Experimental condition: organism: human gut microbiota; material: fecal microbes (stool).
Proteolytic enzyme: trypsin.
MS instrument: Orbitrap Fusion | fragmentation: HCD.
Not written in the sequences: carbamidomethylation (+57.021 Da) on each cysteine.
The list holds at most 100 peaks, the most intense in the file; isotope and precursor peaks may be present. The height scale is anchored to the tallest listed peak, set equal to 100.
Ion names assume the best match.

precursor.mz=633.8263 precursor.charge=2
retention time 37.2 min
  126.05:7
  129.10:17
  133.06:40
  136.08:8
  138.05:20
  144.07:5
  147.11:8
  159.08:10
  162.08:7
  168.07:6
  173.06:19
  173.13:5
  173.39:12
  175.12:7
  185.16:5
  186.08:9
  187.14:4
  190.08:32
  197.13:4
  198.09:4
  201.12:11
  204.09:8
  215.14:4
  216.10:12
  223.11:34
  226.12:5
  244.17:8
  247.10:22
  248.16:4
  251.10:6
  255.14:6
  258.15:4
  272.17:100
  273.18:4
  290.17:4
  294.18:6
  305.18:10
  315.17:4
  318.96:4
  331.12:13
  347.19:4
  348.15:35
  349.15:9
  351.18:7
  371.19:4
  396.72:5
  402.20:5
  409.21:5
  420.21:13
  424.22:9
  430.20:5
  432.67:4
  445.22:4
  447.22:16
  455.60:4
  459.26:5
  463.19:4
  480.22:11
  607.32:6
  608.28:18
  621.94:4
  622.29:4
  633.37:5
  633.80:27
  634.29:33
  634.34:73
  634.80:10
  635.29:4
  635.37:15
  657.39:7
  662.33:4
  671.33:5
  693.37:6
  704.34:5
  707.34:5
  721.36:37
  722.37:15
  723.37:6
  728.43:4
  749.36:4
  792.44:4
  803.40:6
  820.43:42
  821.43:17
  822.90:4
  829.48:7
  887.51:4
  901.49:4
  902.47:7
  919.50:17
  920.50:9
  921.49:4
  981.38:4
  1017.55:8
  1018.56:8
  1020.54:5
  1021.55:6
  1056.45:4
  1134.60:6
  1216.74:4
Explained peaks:
133.06 → y1
190.08 → y2
247.10 → y3
348.15 → y4
447.22 → y5
351.18 → b3
480.22 → b4
608.28 → b5
721.36 → b6
820.43 → b7
919.50 → b8
1020.54 → b9
1134.60 → b11
173.06 → y2-17
331.12 → y4-17
430.20 → y5-17
463.19 → b4-17
704.34 → b6-17
803.40 → b7-17
901.49 → b8-18
902.47 → b8-17
693.37 → a6
792.44 → a7
198.09 → int(TGG-18)
216.10 → int(TGG)
258.15 → int(VTG)
315.17 → int(VTGG)
371.19 → int(EQL)
349.15 → y4 isotope
722.37 → b6 isotope
723.37 → b6 2nd isotope
821.43 → b7 isotope
920.50 → b8 isotope
1021.55 → b9 isotope
Rank 1: VNHEQLVVTGGN
How sure: confident, 99%
Elemental formula: C53H87N17O19
Calculated mass: 1265.6364 Da
Explained intensity: 40%
Bonds covered: 9 of 11
Termini: one end was not made by the enzyme